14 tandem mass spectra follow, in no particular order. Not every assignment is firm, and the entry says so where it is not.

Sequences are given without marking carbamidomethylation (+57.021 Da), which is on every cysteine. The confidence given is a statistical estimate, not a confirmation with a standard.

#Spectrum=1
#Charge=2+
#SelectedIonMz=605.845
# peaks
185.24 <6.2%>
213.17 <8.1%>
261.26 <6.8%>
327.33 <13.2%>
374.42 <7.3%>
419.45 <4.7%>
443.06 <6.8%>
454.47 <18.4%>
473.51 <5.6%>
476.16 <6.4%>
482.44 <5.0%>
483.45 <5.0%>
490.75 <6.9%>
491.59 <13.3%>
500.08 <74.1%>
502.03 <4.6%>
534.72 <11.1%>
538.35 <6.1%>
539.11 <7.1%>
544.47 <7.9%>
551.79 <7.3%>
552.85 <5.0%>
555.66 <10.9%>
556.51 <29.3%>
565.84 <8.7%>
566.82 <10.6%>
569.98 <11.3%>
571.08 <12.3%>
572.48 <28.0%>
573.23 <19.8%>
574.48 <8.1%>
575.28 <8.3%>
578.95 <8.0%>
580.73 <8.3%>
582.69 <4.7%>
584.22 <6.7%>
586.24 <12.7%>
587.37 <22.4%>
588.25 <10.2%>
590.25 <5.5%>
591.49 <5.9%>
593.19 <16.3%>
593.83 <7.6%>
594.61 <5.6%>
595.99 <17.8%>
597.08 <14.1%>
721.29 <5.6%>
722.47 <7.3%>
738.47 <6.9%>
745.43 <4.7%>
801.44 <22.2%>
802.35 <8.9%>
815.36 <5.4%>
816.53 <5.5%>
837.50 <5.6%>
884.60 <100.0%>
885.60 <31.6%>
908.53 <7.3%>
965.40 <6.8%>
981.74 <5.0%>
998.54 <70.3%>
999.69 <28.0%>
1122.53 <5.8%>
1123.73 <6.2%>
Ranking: unassigned

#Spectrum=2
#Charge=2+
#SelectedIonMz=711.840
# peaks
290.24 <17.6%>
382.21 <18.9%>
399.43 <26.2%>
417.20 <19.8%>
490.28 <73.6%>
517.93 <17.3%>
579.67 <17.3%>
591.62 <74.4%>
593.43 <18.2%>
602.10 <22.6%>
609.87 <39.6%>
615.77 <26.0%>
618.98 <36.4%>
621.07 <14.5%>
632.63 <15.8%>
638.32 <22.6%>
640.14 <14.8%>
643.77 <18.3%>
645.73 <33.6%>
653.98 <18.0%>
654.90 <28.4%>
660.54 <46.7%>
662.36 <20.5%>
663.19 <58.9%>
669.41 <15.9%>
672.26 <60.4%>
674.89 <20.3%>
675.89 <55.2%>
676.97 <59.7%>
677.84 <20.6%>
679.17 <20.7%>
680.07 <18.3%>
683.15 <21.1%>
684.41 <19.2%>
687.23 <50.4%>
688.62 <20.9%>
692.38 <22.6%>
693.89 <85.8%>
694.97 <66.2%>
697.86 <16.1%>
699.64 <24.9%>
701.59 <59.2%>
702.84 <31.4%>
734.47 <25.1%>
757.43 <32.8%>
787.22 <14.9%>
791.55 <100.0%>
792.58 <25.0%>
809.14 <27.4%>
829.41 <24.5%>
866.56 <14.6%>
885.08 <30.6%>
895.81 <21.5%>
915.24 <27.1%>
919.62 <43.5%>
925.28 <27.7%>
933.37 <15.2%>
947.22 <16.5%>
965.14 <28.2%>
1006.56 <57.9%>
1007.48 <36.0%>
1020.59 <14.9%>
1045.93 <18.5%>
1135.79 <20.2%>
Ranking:
1. N[+0.9840]ATESQSLTSIDR, probability 0.99
Modifications: deamidation on N1; Formula: C56H95N17O26; Share of listed intensity explained: 28%
Peak assignments: y2 (290.24), y4 (490.28), y5 (591.62), y7 (791.55), y8 (919.62), y9 (1006.56), y10 (1135.79), y11 2+ (618.98), b4 (417.20), b9 (933.37), b10 (1020.59), parent-H2O 2+ (702.84), y7 iso1 (792.58), y9 iso1 (1007.48)

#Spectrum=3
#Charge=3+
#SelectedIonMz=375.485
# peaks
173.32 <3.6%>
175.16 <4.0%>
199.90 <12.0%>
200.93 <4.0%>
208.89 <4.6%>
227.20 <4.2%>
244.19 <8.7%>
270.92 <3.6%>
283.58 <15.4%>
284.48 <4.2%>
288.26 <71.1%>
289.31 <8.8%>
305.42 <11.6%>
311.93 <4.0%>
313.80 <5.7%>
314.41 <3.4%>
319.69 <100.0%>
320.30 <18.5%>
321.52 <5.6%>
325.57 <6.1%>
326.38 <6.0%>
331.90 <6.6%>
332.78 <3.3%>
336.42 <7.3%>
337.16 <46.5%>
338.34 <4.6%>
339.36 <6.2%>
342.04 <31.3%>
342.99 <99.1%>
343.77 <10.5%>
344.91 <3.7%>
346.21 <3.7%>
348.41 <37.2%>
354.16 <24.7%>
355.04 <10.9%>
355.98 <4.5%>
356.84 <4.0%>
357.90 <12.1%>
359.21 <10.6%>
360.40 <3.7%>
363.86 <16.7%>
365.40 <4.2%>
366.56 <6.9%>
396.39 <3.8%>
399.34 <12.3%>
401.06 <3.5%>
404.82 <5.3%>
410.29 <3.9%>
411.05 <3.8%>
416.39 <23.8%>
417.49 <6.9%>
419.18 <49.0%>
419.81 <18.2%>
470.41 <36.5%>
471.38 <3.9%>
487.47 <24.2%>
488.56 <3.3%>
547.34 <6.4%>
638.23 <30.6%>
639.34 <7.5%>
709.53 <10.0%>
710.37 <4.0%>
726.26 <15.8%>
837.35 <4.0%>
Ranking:
1. LSN[+0.9840]KAS[+79.9663]TS[+79.9663]R, probability 0.60
2. LS[+79.9663]N[+0.9840]KASTS[+79.9663]R, probability 0.15
3. LS[+79.9663]N[+0.9840]KAS[+79.9663]TSR, probability 0.10
Same sequence; the site is what is uncertain.
Peak assignments (top candidate): y1 (175.16), y2 (342.04), y2-H3PO4 (244.19), a3 (288.26), y4 2+ or y8-H3PO4 3+ (305.42), parent-H3PO4 3+ (342.99)

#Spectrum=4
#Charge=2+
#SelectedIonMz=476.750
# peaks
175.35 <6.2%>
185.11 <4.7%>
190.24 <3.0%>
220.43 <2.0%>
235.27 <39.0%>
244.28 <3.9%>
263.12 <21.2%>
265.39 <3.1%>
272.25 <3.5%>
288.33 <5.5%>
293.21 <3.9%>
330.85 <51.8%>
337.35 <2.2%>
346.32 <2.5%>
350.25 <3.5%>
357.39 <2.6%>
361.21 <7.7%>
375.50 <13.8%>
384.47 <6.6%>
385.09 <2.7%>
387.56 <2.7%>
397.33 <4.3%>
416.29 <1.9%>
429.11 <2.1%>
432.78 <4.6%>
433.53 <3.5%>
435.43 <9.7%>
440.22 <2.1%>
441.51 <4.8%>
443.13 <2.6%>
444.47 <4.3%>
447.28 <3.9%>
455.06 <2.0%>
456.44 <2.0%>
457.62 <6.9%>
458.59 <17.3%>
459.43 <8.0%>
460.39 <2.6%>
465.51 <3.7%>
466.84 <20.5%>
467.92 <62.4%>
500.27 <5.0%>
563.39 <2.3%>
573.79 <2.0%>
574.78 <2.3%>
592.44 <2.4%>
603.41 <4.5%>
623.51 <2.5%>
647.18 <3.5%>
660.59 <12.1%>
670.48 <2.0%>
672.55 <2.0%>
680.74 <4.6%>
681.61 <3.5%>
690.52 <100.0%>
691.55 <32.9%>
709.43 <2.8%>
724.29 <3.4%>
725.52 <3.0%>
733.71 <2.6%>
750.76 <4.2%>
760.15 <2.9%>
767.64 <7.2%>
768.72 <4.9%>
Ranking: none found

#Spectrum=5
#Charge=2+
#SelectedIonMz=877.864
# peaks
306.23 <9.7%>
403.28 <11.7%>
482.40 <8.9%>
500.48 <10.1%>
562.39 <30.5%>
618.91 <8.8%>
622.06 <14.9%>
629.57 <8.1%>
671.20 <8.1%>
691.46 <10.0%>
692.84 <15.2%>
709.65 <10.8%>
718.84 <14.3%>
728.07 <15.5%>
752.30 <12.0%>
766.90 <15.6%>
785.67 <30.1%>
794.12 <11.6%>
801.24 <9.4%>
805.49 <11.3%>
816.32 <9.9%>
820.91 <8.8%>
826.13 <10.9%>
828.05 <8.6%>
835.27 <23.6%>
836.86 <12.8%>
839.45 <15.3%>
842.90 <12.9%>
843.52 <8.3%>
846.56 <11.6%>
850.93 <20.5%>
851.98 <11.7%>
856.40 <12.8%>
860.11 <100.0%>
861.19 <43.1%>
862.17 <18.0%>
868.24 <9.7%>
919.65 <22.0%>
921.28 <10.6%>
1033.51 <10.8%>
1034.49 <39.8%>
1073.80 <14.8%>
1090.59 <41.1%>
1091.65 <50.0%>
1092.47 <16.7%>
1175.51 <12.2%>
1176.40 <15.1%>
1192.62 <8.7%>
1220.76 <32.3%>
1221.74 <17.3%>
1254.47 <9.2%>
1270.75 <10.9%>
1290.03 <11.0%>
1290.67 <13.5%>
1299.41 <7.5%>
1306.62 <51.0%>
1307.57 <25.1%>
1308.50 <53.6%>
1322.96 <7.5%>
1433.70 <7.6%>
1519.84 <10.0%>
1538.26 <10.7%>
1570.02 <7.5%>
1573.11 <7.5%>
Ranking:
1. ANDFSEGN[+0.9840]NNEEQSAK, probability 0.60
2. ANDFSEGNN[+0.9840]NEEQSAK, probability 0.35
Same sequence; the site is what is uncertain.
Peak assignments (top candidate): y5 (562.39), y6 (691.46), y7 (805.49), y8 (919.65), y9 (1034.49), y10 (1091.65), y11 (1220.76), y13 2+ (728.07), y14 (1570.02), y14 2+ (785.67), y12-NH3 (1290.67), b11-H2O (1175.51), b11-NH3 (1176.40), b13-NH3 (1433.70), y10 iso1 (1092.47), y11 iso1 (1221.74)

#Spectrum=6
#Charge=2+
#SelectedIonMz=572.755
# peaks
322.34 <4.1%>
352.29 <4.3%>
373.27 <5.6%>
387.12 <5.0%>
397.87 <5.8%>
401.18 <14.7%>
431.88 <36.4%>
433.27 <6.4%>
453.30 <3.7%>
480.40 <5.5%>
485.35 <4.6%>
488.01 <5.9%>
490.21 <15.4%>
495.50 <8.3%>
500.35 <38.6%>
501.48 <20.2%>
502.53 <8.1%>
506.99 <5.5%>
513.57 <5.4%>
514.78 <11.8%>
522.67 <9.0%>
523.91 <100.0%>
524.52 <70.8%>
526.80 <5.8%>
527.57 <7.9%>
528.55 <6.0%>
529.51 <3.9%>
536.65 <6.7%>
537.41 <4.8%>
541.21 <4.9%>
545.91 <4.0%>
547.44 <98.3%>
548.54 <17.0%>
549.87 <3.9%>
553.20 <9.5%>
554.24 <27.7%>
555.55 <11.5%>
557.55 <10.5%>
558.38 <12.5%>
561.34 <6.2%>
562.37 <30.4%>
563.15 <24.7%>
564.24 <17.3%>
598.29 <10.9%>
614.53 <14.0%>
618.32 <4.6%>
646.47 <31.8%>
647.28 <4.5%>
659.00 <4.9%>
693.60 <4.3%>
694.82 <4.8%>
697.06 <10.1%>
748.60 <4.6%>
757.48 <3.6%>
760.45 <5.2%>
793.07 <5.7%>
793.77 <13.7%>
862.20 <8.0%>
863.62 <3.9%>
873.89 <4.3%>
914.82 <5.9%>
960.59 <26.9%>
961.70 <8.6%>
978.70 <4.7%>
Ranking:
1. ALS[+79.9663]FVGGN[+0.9840]GGGK, probability 0.99
Modifications: phosphorylation on S3 and deamidation on N8; Formula: C46H74N13O19P; Share of listed intensity explained: 51%
Peak assignments: y5 (433.27), y6 (490.21), y7 (547.44), y8 (646.47), y9 (793.77), y10 (960.59), b3 (352.29), b5 (598.29), y10-H3PO4 2+ (431.88), b4-H3PO4 (401.18), b5-H3PO4 (500.35), b6-H3PO4 (557.55), b7-H3PO4 (614.53), parent-H3PO4 2+ (523.91), y7 iso1 (548.54), y8 iso1 (647.28), y10 iso1 (961.70)

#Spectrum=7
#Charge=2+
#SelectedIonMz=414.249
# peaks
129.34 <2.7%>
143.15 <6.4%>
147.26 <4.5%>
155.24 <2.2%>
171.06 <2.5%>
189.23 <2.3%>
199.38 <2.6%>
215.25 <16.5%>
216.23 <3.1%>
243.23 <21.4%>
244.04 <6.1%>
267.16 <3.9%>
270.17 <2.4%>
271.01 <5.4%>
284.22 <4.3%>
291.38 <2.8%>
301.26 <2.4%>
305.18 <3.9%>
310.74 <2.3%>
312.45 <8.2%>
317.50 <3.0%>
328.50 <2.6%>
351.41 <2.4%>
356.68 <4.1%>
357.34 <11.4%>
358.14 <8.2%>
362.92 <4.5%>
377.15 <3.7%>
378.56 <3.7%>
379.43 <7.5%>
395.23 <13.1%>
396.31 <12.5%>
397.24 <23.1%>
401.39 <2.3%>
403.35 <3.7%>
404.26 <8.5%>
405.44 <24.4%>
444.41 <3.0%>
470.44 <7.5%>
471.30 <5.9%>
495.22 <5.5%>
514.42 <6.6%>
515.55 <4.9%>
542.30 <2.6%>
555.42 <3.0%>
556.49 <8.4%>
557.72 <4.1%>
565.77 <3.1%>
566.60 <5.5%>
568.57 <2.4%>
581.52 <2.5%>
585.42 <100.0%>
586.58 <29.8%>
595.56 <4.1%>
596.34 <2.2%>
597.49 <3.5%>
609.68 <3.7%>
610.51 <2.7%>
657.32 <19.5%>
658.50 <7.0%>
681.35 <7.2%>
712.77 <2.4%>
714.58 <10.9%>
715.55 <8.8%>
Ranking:
1. LEDLPIK, probability 0.85
Modifications: none; Formula: C38H66N8O12; Share of listed intensity explained: 44%
Peak assignments: y1 (147.26), y3 (357.34), y4 (470.44), y5 (585.42), y6 (714.58), b2 (243.23), a2 (215.25), parent-H2O 2+ (405.44), y5 iso1 (586.58)

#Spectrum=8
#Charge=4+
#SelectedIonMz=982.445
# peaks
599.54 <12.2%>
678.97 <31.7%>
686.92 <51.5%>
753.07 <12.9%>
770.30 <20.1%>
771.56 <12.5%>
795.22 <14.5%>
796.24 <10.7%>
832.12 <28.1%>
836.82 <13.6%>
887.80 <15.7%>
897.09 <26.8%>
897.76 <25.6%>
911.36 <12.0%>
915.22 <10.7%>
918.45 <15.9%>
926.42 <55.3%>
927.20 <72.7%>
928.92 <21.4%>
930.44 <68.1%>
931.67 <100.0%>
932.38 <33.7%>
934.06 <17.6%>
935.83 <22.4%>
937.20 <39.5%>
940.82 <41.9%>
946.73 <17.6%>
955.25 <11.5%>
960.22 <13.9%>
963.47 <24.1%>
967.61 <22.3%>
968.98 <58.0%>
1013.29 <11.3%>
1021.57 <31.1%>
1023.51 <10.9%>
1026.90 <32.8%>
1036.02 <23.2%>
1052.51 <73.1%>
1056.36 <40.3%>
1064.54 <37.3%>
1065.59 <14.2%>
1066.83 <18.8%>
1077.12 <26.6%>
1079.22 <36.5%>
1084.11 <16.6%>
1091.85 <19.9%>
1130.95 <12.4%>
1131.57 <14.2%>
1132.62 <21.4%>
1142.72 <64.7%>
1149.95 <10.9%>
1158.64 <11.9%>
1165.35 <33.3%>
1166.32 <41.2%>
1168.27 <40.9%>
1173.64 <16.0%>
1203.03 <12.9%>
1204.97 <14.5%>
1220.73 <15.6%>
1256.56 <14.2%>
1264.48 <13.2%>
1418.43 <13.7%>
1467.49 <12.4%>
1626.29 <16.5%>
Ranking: unidentified

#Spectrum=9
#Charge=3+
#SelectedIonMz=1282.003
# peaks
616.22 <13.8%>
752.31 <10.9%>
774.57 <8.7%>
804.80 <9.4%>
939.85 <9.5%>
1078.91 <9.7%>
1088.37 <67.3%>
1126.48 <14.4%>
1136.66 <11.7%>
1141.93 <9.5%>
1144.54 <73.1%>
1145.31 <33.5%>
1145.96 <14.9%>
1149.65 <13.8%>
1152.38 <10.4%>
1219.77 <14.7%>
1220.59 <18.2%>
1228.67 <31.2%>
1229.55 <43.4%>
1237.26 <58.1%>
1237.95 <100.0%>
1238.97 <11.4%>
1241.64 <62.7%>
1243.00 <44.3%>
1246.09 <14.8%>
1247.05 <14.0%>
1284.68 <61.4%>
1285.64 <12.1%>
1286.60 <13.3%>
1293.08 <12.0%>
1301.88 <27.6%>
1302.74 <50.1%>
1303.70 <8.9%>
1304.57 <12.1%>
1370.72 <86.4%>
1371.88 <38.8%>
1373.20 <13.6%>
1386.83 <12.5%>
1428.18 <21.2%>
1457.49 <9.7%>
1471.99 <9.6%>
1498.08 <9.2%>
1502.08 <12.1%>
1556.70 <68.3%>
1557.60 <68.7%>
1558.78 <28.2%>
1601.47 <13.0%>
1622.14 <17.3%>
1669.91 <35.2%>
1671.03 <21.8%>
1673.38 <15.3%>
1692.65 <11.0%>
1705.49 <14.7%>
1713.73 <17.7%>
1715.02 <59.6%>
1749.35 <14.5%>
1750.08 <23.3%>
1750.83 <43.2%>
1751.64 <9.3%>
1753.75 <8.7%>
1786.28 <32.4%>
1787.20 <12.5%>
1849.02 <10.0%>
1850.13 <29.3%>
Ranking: unknown

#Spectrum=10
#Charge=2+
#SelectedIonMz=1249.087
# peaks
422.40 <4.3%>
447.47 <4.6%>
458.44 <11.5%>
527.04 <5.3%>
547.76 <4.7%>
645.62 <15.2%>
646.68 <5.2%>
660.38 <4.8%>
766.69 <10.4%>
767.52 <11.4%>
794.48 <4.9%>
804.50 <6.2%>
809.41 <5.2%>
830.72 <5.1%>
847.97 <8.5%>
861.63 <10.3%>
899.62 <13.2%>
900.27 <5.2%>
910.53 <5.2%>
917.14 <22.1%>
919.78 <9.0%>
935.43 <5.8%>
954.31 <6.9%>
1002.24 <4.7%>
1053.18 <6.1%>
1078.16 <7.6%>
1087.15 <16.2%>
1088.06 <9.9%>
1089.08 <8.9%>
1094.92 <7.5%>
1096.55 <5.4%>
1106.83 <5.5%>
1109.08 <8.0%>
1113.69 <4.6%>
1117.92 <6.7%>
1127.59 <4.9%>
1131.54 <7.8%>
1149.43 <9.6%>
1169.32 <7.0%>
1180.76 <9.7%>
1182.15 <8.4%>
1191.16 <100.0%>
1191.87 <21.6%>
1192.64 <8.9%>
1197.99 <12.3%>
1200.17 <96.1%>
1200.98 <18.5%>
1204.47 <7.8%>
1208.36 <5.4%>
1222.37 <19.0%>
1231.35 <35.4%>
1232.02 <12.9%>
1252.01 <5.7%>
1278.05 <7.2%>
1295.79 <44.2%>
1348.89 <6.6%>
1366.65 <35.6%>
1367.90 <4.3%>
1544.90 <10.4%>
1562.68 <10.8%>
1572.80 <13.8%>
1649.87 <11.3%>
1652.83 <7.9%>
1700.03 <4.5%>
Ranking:
1. [+42.0106]-ADQTSDSTSPVAPLSVSS[+79.9663]PTATKK, probability 0.75
2. [+42.0106]-ADQTSDSTSPVAPLSVS[+79.9663]SPTATKK, probability 0.15
3. [+42.0106]-ADQTSDSTSPVAPLS[+79.9663]VSSPTATKK, probability 0.05
Same sequence; the site is what is uncertain.
Peak assignments (top candidate): y4 (447.47), y6 (645.62), y8 (899.62), y12 (1295.79), y13 (1366.65), y15 (1562.68), y16 (1649.87), y18 2+ (919.78), b4 (458.44), b6 (660.38), b9 (935.43), b11 (1131.54), y7-H2O (794.48), y11-H2O (1180.76), y12-H3PO4 (1197.99), y13-H2O (1348.89), y15-H2O (1544.90), b11-H2O (1113.69), parent-H3PO4 2+ (1200.17), y6 iso1 (646.68)

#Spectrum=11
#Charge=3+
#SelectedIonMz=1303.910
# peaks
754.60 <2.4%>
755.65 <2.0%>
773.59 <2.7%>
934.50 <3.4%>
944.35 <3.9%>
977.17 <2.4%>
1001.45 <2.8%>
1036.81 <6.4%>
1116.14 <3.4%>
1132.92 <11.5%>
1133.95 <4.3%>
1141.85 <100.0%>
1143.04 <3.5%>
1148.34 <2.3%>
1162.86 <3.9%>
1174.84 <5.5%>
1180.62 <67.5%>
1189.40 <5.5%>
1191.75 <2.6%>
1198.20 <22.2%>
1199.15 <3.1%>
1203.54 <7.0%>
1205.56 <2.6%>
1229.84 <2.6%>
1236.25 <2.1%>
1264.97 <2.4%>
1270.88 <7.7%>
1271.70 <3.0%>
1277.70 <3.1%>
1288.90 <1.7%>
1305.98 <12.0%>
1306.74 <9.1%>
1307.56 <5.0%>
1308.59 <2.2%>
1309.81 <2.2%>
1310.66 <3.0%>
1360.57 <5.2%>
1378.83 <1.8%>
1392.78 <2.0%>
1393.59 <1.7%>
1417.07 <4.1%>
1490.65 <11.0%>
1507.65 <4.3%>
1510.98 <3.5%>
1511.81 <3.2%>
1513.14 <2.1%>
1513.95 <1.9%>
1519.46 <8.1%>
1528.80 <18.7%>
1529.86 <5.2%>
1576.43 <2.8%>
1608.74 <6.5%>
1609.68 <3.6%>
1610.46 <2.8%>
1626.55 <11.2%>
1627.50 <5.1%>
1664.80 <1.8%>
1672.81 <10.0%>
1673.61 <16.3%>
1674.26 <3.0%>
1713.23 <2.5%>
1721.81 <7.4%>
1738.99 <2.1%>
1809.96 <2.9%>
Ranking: unidentified

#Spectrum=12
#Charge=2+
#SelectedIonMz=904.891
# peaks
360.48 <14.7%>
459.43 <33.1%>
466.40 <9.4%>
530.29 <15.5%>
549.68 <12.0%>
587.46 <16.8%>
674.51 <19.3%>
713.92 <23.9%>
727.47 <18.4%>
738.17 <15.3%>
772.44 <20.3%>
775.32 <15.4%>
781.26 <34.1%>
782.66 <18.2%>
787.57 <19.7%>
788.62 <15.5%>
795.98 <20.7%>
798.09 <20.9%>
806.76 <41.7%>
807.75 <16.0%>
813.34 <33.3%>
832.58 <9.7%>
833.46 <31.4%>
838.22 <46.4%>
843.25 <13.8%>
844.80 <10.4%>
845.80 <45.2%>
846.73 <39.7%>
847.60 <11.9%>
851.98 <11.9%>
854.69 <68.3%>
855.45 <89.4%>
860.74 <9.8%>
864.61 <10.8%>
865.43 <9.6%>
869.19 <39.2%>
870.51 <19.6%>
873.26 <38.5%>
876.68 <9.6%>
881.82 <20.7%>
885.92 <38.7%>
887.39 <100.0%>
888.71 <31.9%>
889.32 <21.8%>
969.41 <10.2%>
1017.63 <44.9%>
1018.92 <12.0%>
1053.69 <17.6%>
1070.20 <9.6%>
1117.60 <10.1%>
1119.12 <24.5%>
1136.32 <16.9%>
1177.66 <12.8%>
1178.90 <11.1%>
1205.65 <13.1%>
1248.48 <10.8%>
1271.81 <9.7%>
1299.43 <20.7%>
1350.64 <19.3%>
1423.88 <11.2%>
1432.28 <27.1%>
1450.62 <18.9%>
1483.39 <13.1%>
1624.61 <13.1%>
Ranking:
1. AINGM[+15.9949]ECN[+0.9840]GGNSGAVNAR, probability 0.90
2. AINGM[+15.9949]ECNGGN[+0.9840]SGAVNAR, probability 0.10
Same sequence; the site is what is uncertain.
Modifications: oxidation on M5 and deamidation on N8; Formula: C68H113N25O29S2; Share of listed intensity explained: 21%
Peak assignments (top candidate): y3 (360.48), y4 (459.43), y5 (530.29), y6 (587.46), y7 (674.51), y9 (845.80), y11 (1017.63), y12 (1177.66), y14 2+ (727.47), y16 (1624.61), b14 (1350.64), b7-NH3 (775.32), b8-H2O (889.32), b11-H2O (1117.60), b12-NH3 (1205.65)

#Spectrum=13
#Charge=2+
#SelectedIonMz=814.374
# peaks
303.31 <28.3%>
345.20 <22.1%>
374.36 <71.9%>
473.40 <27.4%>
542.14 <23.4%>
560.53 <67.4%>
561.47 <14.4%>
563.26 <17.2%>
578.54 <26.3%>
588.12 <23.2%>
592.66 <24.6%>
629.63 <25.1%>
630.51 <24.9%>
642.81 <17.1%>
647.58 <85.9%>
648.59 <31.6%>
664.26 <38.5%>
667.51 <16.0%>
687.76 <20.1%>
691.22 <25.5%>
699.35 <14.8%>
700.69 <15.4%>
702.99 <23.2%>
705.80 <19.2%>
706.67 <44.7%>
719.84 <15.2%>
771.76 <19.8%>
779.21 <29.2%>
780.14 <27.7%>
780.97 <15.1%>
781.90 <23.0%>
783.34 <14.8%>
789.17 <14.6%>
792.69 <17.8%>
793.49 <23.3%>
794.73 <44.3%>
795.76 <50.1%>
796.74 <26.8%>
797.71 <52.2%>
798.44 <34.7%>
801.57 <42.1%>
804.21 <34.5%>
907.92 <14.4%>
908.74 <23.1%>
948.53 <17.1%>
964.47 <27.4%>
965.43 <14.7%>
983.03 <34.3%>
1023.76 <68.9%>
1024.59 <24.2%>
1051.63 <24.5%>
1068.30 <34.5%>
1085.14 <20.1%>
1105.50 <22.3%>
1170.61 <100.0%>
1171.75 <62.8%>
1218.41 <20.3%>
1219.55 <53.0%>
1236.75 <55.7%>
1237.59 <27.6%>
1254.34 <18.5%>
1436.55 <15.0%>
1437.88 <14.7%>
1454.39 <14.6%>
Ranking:
1. N[+0.9840]DNLFDNFSSVAQR, probability 0.60
2. NDN[+0.9840]LFDNFSSVAQR, probability 0.40
Same sequence; the site is what is uncertain.
Peak assignments (top candidate): y2 (303.31), y3 (374.36), y4 (473.40), y5 (560.53), y6 (647.58), y7 (794.73), y8 (908.74), y9 (1023.76), y10 (1170.61), b3 (345.20), b8-NH3 (964.47), b9-NH3 (1051.63), b11-H2O (1236.75), y5 iso1 (561.47), y6 iso1 (648.59), b8-NH3 iso1 (965.43), y9 iso1 (1024.59), y10 iso1 (1171.75)

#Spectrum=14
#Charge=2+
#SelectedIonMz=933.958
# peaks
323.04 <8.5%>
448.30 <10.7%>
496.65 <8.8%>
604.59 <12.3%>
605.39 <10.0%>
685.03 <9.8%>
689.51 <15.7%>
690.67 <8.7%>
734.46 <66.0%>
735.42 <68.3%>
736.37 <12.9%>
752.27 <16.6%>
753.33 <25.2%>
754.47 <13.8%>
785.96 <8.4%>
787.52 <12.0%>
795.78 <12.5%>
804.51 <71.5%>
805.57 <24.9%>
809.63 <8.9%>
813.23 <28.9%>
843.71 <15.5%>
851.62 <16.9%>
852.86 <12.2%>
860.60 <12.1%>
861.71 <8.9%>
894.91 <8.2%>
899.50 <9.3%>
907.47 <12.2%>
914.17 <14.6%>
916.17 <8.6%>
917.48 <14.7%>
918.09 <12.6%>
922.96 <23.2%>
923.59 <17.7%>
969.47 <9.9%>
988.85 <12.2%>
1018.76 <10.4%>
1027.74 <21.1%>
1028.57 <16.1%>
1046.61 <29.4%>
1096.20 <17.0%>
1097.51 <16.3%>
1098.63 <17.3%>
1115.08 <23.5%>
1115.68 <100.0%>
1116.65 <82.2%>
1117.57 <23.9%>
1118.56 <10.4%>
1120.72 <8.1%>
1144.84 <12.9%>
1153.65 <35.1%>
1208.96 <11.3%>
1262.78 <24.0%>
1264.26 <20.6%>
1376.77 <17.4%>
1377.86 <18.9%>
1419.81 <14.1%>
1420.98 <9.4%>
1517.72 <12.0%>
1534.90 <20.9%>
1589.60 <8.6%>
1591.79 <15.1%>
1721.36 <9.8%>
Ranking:
1. EITFNFPTIDKLDGQ[+0.9840]E-[-0.9840], probability 0.99
Modifications: deamidation on Q15 and amidation on the C-terminus; Formula: C84H127N19O29; Share of listed intensity explained: 54%
Peak assignments: y4 (448.30), y6 (689.51), y7 (804.51), y8 (917.48), y9 (1018.76), y10 (1115.68), y11 (1262.78), y12 (1376.77), y14 2+ (813.23), b5 (605.39), b12 (1419.81), b13 (1534.90), b14 (1591.79), y10-NH3 (1098.63), b6-H2O (734.46), b6-NH3 (735.42), b9-NH3 (1046.61), y7-NH3 or b14-H2O 2+ (787.52), y6 iso1 (690.67), b6-NH3 iso1 (736.37), y7 iso1 (805.57), y10 iso1 (1116.65), b12 iso1 (1420.98)

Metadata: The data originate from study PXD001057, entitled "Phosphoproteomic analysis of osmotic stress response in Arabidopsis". The sample derives from Arabidopsis thaliana. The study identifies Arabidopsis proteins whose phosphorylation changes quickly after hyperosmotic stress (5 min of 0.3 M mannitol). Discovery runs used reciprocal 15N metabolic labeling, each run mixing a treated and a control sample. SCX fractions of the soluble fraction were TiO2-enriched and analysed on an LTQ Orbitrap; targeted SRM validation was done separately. Acquired on LTQ Orbitrap. MS2 resolution: low (0.5 m/z tolerance).